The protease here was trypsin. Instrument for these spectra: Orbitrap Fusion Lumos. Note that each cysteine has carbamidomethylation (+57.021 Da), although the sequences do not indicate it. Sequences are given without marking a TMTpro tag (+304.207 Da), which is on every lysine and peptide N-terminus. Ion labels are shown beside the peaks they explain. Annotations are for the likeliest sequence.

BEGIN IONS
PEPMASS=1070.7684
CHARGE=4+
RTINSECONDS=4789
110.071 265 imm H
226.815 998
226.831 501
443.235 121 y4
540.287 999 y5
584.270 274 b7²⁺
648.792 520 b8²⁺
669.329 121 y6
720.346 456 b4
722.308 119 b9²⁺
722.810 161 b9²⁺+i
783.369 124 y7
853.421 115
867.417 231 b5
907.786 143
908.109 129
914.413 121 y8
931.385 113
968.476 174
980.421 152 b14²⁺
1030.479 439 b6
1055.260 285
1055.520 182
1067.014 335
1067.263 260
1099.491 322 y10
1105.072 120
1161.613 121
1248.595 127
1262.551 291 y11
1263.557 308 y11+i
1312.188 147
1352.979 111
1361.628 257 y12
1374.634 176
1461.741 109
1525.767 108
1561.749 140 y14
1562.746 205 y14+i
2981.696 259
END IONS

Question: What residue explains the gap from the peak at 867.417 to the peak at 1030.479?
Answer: For a gap of 163.062, the match is tyrosine (Y), with residue mass 163.063.

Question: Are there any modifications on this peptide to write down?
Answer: Yes, it has oxidation on M9.

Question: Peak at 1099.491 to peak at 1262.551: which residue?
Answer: The residue matching the gap of 163.060 is tyrosine (Y), residue mass 163.063.

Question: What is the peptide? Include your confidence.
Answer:
#1 EGNDFYHEM[Oxidation]TDSNVIDKVSLVYGQMNEPPGNR 99%

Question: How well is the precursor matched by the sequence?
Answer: The theoretical value, m/z 1070.7685, yields a relative error of -0.1 ppm.